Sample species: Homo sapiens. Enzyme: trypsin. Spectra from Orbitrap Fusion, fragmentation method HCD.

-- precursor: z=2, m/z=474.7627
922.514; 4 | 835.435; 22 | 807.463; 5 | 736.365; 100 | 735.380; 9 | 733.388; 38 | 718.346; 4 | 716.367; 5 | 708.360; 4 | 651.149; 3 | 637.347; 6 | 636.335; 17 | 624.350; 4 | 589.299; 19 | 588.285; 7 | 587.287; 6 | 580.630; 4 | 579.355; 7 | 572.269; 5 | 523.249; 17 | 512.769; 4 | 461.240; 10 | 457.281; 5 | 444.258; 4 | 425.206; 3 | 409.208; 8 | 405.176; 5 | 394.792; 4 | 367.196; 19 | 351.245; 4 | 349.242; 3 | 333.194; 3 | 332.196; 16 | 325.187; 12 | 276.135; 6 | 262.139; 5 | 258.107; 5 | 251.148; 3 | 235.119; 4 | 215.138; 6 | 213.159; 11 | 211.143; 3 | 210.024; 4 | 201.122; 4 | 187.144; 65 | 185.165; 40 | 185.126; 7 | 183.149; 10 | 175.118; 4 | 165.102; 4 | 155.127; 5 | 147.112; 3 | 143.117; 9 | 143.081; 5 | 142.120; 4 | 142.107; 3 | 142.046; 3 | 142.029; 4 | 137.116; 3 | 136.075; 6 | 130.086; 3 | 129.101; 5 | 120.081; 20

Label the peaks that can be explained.
185.126 [y1 +R[Label:13C(6)15N(4)]], 332.196 [y2 +F], 461.240 [y3 +E], 589.299 [y4 +Q], 736.365 [y5 +F], 835.435 [y6 +V], 213.159 [b2 +IV], 572.269 [y4-NH3], 185.165 [a2], 258.107 [int. QE], 276.135 [int. FQ], 405.176 [int. FQE], 120.081 [immonium F]

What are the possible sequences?
- IVFQEFR[Label:13C(6)15N(4)] - firm, 99%